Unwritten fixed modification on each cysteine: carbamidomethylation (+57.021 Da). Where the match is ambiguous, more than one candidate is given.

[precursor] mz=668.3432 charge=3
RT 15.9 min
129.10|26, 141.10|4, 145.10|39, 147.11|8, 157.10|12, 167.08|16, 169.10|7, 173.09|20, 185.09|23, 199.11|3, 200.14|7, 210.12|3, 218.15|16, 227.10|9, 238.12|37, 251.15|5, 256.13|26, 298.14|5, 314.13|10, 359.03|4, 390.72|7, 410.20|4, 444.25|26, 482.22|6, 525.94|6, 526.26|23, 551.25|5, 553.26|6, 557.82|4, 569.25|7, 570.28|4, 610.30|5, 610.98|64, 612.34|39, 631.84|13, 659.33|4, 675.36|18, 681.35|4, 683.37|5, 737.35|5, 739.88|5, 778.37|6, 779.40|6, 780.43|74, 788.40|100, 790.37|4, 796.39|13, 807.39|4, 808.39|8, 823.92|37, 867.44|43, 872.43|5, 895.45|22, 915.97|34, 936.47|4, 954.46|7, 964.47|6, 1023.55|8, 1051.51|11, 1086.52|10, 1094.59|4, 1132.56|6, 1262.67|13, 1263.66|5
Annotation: 129.10 is y1-H2O; 141.10 is int. AP-CO; 145.10 is a2; 147.11 is y1; 157.10 is int. PS-CO; 167.08 is int. PS-H2O; 169.10 is int. AP; 173.09 is b2; 185.09 is int. PS; 199.11 is int. PE-CO; 200.14 is y2-H2O; 218.15 is y2; 227.10 is int. PE; 238.12 is int. APS-H2O; 256.13 is int. APS; 298.14 is int. APE; 314.13 is int. PES; 390.72 is y8++; 410.20 is b5-H2O; 444.25 is y4; 482.22 is int. PSAPE; 553.26 is int. PESPAA; 569.25 is int. PSAPES; 610.98 is y19+++; 612.34 is y6; 631.84 is y13++; 675.36 is y14++; 683.37 is y7; 739.88 is y15++; 779.40 is y16-H2O++; 780.43 is y8; 788.40 is y16++; 823.92 is y17++; 867.44 is y18++; 895.45 is y9; 915.97 is y19++; 1023.55 is y10; 1094.59 is y11; 1262.67 is y13
Sequence: TAPSAPESPAAKDPAPAPEAK (almost certain, 99%)
Modified residues: none | Calculated mass: 2002.0007 Da | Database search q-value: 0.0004 | Measured neutral mass: 2002.008 Da | Order taken from the database: T1-A2, P9-A10, P16-A17, P18-E19

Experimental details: The digesting enzyme was trypsin. Which fragmentation method? HCD.